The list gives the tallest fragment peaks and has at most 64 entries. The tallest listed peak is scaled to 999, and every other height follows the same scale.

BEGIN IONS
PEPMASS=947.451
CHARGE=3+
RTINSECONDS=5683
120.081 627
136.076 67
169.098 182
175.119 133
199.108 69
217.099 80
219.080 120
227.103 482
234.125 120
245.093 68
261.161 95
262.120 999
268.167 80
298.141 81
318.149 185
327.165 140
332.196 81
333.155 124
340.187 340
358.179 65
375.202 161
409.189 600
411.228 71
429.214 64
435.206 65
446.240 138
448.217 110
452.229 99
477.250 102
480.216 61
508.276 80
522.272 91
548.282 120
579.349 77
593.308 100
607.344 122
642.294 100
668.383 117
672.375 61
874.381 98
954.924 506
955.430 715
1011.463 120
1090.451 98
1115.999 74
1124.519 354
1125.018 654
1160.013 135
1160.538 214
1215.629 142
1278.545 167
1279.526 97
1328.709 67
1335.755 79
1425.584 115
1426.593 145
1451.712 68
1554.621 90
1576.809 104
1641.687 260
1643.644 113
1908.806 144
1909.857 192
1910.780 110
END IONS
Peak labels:
175.119 y1+ +R
448.217 y4+ +SAD
642.294 y6+ +GH
874.381 y8+ +TM
1090.451 y10+ +SE
1278.545 y12+ +ST
1425.584 y13+ +F
1554.621 y14+ +E
1641.687 y15+ +S
1908.806 y18+ +PAV
954.924 y18++
1011.463 y19++ +L
1124.519 y21++ +PE
1160.013 y22++ +A
262.120 b2+ +FN
409.189 b3+ +F
522.272 b4+ +L
593.308 b5+ +A
1115.999 y21-NH3++
245.093 b2-NH3+
234.125 a2+
169.098 internal AP
199.108 internal PE-CO
227.103 internal PE
261.161 internal FL
268.167 internal PAV
298.141 internal APE
332.196 internal FLA
340.187 internal PEL
375.202 internal NFL
446.240 internal NFLA
508.276 internal PELPA
607.344 internal PELPAV
120.081 immonium F
955.430 y18++ isotope
1125.018 y21++ isotope
1426.593 y13+ isotope
Call: FNFLAPELPAVSEFSTSETMGHSADR - 0.99
Formula: C125H186N32O42S | Monoisotopic mass: 2839.3123 Da | Intensity explained: 75% | Cleavages seen: 15 of 25 | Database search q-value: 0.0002 | Neutral mass: 2839.331 Da

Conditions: The sample originates from Homo sapiens. Sample details: strain: SNU-16; material: cells; health: stomach cancer; fraction: fraction 6. Cleaved with trypsin. Setup: Q Exactive, HCD.